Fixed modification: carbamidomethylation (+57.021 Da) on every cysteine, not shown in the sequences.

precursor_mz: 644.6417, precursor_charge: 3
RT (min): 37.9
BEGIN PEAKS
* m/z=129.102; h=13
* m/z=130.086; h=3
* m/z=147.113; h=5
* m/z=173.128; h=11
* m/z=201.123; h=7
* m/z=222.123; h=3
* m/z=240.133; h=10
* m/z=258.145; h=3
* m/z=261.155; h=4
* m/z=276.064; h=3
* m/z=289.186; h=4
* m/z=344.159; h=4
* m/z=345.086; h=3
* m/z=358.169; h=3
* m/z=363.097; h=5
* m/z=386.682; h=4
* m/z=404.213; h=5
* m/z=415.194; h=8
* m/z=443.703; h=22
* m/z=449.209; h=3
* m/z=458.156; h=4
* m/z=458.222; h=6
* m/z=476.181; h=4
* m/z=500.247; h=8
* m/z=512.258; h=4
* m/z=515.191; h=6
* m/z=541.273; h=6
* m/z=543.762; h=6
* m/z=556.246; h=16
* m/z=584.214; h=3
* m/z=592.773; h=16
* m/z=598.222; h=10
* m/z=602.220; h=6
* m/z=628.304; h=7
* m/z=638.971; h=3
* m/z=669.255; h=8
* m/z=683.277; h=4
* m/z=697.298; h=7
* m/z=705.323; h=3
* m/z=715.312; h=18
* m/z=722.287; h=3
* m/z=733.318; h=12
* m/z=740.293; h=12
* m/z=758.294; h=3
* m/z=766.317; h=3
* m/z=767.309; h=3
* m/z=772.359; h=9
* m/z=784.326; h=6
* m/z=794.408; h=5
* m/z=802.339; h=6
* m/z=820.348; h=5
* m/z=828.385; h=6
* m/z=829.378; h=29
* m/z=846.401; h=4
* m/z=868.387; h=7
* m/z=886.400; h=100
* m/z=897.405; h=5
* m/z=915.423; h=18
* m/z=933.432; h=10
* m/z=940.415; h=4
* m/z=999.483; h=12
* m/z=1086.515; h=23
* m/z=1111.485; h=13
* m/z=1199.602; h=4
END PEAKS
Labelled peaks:
ion	m/z
y10	886.400
y9	829.378
y12	1086.515
y10^2+	443.703
b6-18	715.312
b8-18	915.423
y1-18	129.102
y11	999.483
b6	733.318
b2-18	240.133
b8	933.432
y8	772.359
y11^2+	500.247
y9^2+	415.194
y10-18	868.387
y6	628.304
y2-17	201.123
y12^2+	543.762
b5-18	602.220
b7-18	828.385
b4-18	515.191
y5	541.273
y4	404.213
internal-CDS	363.097
y1	147.113
y3	289.186
internal-CDSI	476.181
b7	846.401
y8^2+	386.682
y13	1199.602
b2	258.145
internal-CD	276.064
y1-17	130.086
internal-CDS-18	345.086
p-17^3+	638.971
a6	705.323
y7^2+	358.169
ID: EKCDSIISIGGGSSHDAAK (99%)
PTMs: only the fixed ones; Calculated monoisotopic mass: 1930.9055 Da; Mass error: -1.1 ppm; Intensity explained: 70%; Bonds covered: 13 of 18; Observed mass: 1930.903 Da

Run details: The enzyme used for digestion was trypsin. Run on Q Exactive, fragmented with HCD.